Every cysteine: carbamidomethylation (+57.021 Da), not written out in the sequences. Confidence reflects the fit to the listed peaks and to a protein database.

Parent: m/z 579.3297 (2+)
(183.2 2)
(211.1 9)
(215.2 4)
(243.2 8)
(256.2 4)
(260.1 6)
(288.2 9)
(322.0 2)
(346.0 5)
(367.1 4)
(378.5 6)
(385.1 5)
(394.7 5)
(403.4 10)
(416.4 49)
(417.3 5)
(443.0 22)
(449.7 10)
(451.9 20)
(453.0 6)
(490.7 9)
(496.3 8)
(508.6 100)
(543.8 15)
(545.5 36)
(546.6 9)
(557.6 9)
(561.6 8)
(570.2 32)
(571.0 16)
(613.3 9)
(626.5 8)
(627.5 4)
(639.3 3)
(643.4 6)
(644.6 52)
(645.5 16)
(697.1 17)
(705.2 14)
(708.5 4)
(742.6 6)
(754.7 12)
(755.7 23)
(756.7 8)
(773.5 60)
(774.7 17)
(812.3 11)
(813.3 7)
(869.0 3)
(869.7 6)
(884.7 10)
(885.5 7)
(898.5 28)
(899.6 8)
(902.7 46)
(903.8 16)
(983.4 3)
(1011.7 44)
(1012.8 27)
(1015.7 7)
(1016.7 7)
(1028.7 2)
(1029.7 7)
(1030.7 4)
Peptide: AALEEVERLK 99%
Mods: none | Molecular formula: C50H88N14O17 | Error: -0.3 ppm | Intensity explained: 70% | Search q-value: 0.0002 | Protein match: Plectin (PLEC, Q15149) | Protein's organism: Homo sapiens
Peak assignments: {"y2": 260.1, "y3": 416.4, "y4": 545.5, "y5": 644.6, "y6": 773.5, "y7": 902.7, "y7^2+": 451.9, "y8": 1015.7, "y8^2+": 508.6, "y9^2+": 543.8, "b3": 256.2, "b6": 613.3, "b7": 742.6, "b8": 898.5, "b9": 1011.7, "y2-NH3": 243.2, "y5-H2O": 626.5, "y7-H2O^2+": 443.0, "b5-H2O": 496.3, "prec-H2O^2+": 570.2, "y3 isotope": 417.3, "y4 isotope": 546.6, "y5 isotope": 645.5, "y6 isotope": 774.7, "b8 isotope": 899.6, "y7 isotope": 903.8, "b9 isotope": 1012.8}

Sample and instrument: The specimen is from Homo sapiens. Sample details: strain: MCF-7; material: cells; extract: immunoprecipitate, in-gel trypsin digest. Digestion was done with trypsin. Expect fragment mass errors of up to 0.5 m/z.